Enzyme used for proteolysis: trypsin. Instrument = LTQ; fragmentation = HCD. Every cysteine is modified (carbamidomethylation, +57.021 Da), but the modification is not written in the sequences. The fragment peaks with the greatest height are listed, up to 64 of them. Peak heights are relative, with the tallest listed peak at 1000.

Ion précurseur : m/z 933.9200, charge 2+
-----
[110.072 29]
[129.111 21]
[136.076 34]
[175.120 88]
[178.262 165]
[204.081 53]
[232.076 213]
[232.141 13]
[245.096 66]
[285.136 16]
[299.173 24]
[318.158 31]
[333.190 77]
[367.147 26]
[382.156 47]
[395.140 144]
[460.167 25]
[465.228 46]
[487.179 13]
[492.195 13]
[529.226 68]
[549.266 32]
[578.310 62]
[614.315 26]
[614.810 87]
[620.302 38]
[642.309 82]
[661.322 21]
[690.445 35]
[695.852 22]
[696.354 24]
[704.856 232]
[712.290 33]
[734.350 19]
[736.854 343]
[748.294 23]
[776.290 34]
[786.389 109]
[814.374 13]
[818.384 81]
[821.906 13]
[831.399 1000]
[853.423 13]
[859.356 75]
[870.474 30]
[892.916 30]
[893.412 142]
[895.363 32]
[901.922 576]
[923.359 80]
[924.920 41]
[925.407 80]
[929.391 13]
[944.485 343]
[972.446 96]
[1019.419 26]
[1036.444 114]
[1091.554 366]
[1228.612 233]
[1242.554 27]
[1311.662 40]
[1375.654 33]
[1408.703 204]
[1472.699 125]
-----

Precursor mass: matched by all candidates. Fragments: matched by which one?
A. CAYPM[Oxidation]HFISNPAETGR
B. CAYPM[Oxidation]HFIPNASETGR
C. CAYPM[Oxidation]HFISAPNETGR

Pick B, CAYPM[Oxidation]HFIPNASETGR.

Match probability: 99%
Assigned peaks: y(8) = 831.40; precursor-CH4SO²⁺ = 901.92; y(10) = 1091.55; y(13)²⁺ = 736.85; y(9) = 944.49; y(11) = 1228.61; y(13)-CH4SO²⁺ = 704.86; b(2) = 232.08; y(13)-CH4SO = 1408.70; b(3) = 395.14; y(13) = 1472.70; b(8) = 1036.44; y(14)-CH4SO²⁺ = 786.39; b(8)-CH4SO = 972.45; y(1) = 175.12; y(11)²⁺ = 614.81; PM[Oxidation]HFI internal = 642.31; y(14)²⁺ = 818.38; precursor-NH3²⁺ = 925.41; b(7) = 923.36; y(3) = 333.19; b(7)-CH4SO = 859.36; PM[Oxidation]HF internal = 529.23; PM[Oxidation] internal = 245.10; a(2) = 204.08; PM[Oxidation]H internal = 382.16; precursor-H2O²⁺ = 924.92; y(6) = 620.30; imm(Y) = 136.08; b(6) = 776.29; b(6)-CH4SO = 712.29; y(12) = 1375.65; y(5) = 549.27; a(7) = 895.36; imm(H) = 110.07; a(3) = 367.15; a(6) = 748.29; y(7) = 734.35; HF internal = 285.14; y(2) = 232.14; y(8)-NH3 = 814.37; b(4) = 492.20